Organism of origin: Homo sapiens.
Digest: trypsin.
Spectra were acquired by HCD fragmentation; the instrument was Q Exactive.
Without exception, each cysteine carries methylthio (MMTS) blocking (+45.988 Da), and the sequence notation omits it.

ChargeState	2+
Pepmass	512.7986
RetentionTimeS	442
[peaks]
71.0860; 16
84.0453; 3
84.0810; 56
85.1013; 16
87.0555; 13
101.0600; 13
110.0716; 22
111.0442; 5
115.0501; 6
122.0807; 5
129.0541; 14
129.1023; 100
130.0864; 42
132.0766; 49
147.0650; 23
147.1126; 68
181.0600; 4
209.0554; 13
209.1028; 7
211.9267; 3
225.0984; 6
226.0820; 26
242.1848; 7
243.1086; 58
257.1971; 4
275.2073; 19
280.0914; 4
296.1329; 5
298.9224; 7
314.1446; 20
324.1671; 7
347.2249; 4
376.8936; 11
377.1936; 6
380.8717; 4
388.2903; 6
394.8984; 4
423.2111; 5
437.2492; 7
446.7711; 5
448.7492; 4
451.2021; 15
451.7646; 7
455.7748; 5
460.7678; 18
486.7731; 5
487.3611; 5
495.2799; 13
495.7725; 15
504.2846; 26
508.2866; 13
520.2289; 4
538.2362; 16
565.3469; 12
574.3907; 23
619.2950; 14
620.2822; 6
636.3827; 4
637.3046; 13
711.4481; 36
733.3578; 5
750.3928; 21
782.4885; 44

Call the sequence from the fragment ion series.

A precursor at m/z 512.7986 with charge 2+ means a neutral mass of 1023.583 Da.

y ions read from the C-terminal end; the starting point is water plus a proton (19.018):
y1 147.1126: +128.0948 = K
y2 275.2073: +128.0947 = K
y3 388.2903: +113.0830 = L/I
y4 487.3611: +99.0708 = V
y5 574.3907: +87.0296 = S
y6 711.4481: +137.0574 = H
y7 782.4885: +71.0404 = A
Spacing between the final y ion and MH+: 242.10 = a gap that may be N + Q (this step gives no order)

b series, read from the N-terminus, starting from a proton (1.007):
b2 243.1086: +242.1013 = a gap that may be N + Q (this step gives no order)
b3 314.1446: +71.0360 = A
b4 451.2021: +137.0575 = H
b5 538.2362: +87.0341 = S
b6 637.3046: +99.0684 = V
b7 750.3928: +113.0882 = L/I
From the final b ion to the full peptide (MH+, water subtracted): 256.19 = perhaps K + K

These steps get as far as [242.1013]AHSVLKK, leaving the gaps open. Any L could be I.

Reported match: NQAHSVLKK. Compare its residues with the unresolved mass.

242.1013: NQ, 242.102 by calculation
Whole peptide: calculated 1023.583 Da, measured 1023.583.

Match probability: 99%
Fragment ions:
  84.0453 imm Q-NH3
  84.0810 imm K-NH3
  87.0555 a1
  110.0716 imm H
  129.1023 y1-H2O
  130.0864 y1-NH3
  147.1126 y1
  209.1028 int(AH)
  225.0984 b2-H2O
  226.0820 b2-NH3
  242.1848 int(LK)
  243.1086 b2
  257.1971 y2-H2O
  275.2073 y2
  296.1329 b3-H2O
  314.1446 b3
  324.1671 int(HSV)
  347.2249 y6-H2O++
  388.2903 y3
  423.2111 a4
  437.2492 int(HSVL)
  446.7711 y8-H2O++
  451.2021 b4
  455.7748 y8++
  487.3611 y4
  504.2846 parent-NH3++
  520.2289 b5-H2O
  538.2362 b5
  574.3907 y5
  619.2950 b6-H2O
  620.2822 b6-NH3
  637.3046 b6
  711.4481 y6
  733.3578 b7-NH3
  750.3928 b7
  782.4885 y7